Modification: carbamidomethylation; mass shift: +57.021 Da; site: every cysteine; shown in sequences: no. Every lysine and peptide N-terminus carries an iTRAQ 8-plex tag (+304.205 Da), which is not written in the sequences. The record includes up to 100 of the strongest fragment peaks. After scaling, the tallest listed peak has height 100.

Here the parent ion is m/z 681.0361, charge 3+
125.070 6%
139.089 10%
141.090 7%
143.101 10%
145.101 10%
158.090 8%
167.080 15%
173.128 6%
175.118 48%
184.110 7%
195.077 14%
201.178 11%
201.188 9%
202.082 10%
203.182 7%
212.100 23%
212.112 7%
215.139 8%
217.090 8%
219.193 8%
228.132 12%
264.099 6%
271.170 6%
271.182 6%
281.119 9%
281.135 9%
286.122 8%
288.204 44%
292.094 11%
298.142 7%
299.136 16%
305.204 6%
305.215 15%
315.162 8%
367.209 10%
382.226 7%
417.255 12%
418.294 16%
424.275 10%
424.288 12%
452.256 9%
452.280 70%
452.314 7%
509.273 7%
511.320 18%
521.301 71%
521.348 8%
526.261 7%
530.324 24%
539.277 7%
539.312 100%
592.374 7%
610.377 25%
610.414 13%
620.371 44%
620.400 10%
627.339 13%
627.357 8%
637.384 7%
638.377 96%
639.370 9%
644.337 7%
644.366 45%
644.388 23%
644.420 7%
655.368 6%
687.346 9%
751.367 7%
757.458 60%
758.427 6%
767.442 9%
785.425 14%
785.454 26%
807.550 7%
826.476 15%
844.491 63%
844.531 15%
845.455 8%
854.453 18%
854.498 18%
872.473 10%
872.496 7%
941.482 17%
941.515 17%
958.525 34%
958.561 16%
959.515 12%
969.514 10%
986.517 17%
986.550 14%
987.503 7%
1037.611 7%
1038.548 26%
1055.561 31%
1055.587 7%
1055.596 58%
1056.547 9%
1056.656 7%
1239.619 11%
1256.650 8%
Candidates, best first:
#1 FSVFSNPNSLNLEIR, 99%
Mods: only the fixed ones; Chemical formula: C85[13C]7H145N24[15N]O27; Monoisotopic mass: 2040.0947 Da; Precursor error: -4.0 ppm; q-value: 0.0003; Precursor neutral mass: 2040.086 Da; Stretches of unproven order: L12-E13
Explained peaks: 158.09 -> y1-NH3; 175.12 -> y1; 202.08 -> int(SN); 212.10 -> int(NP); 228.13 -> int(LN); 271.17 -> y2-NH3; 288.20 -> y2; 299.14 -> int(SNP); 315.16 -> int(NSL); 424.29 -> a1; 452.28 -> b1; 511.32 -> a2; 521.30 -> b2-H2O; 526.26 -> int(PNSLN); 530.32 -> y4; 539.31 -> b2; 610.38 -> a3; 620.37 -> b3-H2O; 627.34 -> y5-NH3; 638.38 -> b3; 644.37 -> y5; 757.46 -> y6; 767.44 -> b4-H2O; 785.45 -> b4; 826.48 -> y7-H2O; 844.49 -> y7; 854.45 -> b5-H2O; 872.47 -> b5; 941.52 -> y8-NH3; 958.53 -> y8; 969.51 -> b6-NH3; 986.52 -> b6; 1038.55 -> y9-NH3; 1055.59 -> y9; 1239.62 -> y11-NH3; 1256.65 -> y11

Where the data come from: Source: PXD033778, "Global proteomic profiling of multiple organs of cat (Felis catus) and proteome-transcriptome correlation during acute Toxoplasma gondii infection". Sample organism: Felis catus. The sample: time: 7 days post-infection. Proteins were cut into peptides with trypsin. Recorded on TripleTOF 5600.